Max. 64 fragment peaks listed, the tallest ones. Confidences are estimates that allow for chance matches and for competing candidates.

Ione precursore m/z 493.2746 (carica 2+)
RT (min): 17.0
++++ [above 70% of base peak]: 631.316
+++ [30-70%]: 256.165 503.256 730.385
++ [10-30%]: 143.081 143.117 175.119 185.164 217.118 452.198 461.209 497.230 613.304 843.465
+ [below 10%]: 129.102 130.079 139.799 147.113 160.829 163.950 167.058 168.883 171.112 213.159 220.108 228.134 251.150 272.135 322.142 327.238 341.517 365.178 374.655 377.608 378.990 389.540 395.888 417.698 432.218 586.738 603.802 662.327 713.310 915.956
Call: AALVQAQER [99%]
Formula: C41H72N14O14
Monoisotopic mass: 984.5352 Da
Mass error: -0.6 ppm
Matched intensity: 60%
Cleavages seen: 6 of 8
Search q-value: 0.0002
Source protein: OmpA-like domain-containing protein (THSYN_00905, A0A2K8U286)
Protein positions: 227-235
Species: Candidatus Thiodictyon
Neutral mass: 984.535 Da
Residues the ladder does not order: Q7-E8
Fragment ions:
ion	m/z
y1	175.119
y3	432.218
y4	503.256
y5	631.316
y6	730.385
y7	843.465
b2	143.081
b3	256.165
y5-H2O	613.304
LV-CO internal	185.164
LV internal	213.159
VQ internal	228.134

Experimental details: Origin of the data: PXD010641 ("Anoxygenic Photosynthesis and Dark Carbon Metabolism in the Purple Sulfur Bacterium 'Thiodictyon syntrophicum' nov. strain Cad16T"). The sample was prepared from Candidatus Thiodictyon syntrophicum str. Cad16. Recorded for this sample: strain: Cad16T; genome: GCA_002813775.1; material: cells from in situ dialysis bag culture; medium: autotrophic Pfennig's medium II; setting: Lake Cadagno chemocline, in situ. Protein digestion was performed with trypsin. Fragmentation: HCD; instrument: Q Exactive.